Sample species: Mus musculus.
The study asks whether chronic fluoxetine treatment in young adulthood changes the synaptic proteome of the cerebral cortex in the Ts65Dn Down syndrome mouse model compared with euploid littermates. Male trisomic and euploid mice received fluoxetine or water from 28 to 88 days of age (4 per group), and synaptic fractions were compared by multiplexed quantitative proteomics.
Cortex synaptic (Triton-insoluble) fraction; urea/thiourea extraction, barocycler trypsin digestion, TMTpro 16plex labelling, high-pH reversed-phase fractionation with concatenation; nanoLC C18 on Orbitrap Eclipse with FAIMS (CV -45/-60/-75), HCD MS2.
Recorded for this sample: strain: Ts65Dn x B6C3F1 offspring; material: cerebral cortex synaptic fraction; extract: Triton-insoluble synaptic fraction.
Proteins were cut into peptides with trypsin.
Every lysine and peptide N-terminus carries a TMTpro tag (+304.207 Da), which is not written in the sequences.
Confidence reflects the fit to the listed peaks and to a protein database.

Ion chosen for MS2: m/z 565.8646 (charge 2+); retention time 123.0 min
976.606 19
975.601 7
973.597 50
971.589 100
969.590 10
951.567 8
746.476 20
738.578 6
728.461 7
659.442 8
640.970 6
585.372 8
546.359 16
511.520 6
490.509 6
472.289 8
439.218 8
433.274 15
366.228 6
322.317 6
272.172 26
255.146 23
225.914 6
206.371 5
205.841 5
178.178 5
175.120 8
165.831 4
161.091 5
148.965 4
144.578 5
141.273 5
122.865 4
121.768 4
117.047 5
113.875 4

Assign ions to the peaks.
| m/z | ion |
|---|---|
| 175.120 | y1 |
| 272.172 | y2 |
| 472.289 | y4 |
| 585.372 | y5 |
| 433.274 | b1 |
| 546.359 | b2 |
| 659.442 | b3 |
| 746.476 | b4 |
| 255.146 | y2-17 |
| 728.461 | b4-18 |

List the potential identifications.
1. QLLSIPR (0.99)

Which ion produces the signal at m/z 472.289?
Ion: y4. m/z: 472.289. Corresponds to the last 4 residues (SIPR), charge 1+.

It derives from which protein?
B-cell scaffold protein with ankyrin repeats (Bank1, Q80VH0), residues 126 to 132; it is shared, with other genes numbering 1.

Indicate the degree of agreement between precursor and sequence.
The calculated m/z comes out at 565.8645, for an error of +0.2 ppm.

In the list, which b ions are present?
b1, b2, b3 and b4.